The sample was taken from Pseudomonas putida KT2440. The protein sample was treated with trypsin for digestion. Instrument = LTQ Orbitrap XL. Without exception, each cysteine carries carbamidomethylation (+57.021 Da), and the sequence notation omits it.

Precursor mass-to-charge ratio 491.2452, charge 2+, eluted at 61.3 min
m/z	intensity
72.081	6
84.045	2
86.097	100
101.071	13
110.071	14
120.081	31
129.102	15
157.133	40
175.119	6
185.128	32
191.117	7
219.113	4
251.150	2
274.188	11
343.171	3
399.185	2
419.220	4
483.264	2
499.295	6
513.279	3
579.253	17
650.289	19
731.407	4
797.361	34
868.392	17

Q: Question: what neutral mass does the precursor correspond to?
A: Mass (neutral) 980.476 Da, computed as (m/z − 1.00728) × 2.

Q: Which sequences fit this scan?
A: IAFACGSQK (confidence 99%)

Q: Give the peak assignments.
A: 86.097 L/I immonium; 157.133 a2; 797.361 y7; 185.128 b2; 120.081 F immonium; 650.289 y6; 868.392 y8; 579.253 y5; 129.102 y1-H2O; 101.071 Q immonium; 191.117 internal AF-CO; 219.113 internal AF; 419.220 y4; 84.045 Q-NH3 immonium; 399.185 y7²⁺